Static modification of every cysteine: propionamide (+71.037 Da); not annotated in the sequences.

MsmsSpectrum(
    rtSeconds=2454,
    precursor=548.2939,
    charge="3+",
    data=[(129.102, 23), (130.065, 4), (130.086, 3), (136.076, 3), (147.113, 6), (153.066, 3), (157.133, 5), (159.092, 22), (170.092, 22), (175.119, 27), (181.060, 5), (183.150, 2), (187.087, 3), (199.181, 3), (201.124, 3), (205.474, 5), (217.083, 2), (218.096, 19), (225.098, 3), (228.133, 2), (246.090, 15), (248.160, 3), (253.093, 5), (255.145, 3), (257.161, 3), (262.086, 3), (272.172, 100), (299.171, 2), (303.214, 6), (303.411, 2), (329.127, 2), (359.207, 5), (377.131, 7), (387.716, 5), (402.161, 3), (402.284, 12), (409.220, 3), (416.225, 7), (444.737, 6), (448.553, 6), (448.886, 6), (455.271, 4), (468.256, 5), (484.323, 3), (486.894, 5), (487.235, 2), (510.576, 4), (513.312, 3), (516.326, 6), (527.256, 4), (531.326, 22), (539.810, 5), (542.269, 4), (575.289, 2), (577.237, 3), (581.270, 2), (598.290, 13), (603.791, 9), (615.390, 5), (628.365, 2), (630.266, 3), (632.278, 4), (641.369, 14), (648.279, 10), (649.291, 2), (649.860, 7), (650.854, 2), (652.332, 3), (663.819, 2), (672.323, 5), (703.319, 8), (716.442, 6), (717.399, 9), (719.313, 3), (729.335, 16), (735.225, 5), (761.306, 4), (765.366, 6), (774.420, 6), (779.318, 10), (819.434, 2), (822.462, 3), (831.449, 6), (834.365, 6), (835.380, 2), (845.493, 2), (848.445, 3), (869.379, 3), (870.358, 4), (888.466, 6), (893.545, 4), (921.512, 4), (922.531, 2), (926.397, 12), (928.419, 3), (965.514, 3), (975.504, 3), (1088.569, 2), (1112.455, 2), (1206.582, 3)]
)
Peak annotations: y(1)+ at 175.119 | b(2)+ at 217.083 | y(2)+ at 303.214 | y(4)+ at 516.326 | y(5)+ at 615.390 | y(11)++ at 649.860 | b(6)-NH3+ at 652.332 | y(6)+ at 716.442 | y(7)+ at 845.493 | y(9)+ at 1088.569
Top candidate: SEKPLNEETVVNKR
Chance of being right: 0.90
Theoretical neutral mass: 1641.8686 Da | Precursor error: -5.3 ppm | Explained intensity: 10% | Bond coverage: 9 of 13 | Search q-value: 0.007 | Observed mass: 1641.860 Da

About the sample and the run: The sample comes from Homo sapiens. The study examines how H3.3K27M oncohistones drive CREB5/ID1 expression to sustain stem-like states in diffuse intrinsic pontine glioma cells, and how CREB5 cooperates with BRG1. Flag-tag immunoprecipitation coupled with mass spectrometry was used to identify interaction partners of a Flag-tagged bait, compared with an empty-vector control. The sample: material: anti-Flag immunoprecipitate from whole-cell lysate; extract: Flag affinity pull-down, SDS-PAGE gel bands. For digestion, trypsin was used. Instrument: Q Exactive HF, HCD.